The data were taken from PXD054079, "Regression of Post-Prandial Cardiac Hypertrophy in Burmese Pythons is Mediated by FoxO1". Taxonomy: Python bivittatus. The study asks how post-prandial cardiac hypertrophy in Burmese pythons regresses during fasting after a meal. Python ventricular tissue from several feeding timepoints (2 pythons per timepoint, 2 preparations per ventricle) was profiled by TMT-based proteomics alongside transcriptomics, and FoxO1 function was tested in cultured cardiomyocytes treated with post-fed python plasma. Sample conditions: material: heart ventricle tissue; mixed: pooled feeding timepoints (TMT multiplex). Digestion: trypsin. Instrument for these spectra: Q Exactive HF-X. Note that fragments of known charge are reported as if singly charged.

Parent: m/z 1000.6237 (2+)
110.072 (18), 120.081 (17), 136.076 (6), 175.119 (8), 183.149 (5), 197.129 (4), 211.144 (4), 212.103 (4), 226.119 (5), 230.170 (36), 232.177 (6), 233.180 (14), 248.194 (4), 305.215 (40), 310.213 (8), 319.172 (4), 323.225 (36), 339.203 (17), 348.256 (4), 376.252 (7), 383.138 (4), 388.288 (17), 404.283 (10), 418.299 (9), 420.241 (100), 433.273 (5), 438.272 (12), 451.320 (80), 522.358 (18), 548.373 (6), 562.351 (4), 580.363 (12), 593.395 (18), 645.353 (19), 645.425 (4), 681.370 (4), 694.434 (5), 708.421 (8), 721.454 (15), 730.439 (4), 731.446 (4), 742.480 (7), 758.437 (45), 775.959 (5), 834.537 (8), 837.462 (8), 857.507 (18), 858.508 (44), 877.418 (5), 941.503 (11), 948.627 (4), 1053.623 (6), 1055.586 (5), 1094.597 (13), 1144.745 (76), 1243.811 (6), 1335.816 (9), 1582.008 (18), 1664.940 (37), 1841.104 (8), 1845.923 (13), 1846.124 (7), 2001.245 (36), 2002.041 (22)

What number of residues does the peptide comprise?
Peptide length = 13 residues.

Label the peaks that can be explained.
451.320: y1, 522.358: y2, 593.395: y3, 721.454: y4, 834.537: y5, 742.480: y11++, 420.241: b1, 645.353: b3, 758.437: b4, 857.507: b5, 1053.623: b7, 730.439: a4, 310.213: int LVP, 339.203: int PQL, 438.272: int PQLV, 305.215: intact tag

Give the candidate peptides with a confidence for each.
(tmtpro)-DPQLVPVLIQAAK(tmtpro) [0.99]

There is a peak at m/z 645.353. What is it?
At m/z 645.353: b3, corresponding to the first 3 residues (DPQ), charge 1+.

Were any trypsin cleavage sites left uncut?
There are none.

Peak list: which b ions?
b1, b3, b4, b5 and b7.

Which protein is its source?
Sterol-4-alpha-carboxylate 3-dehydrogenase, decarboxylating (NSDHL, A0A9F2WE96), residues 180 to 192.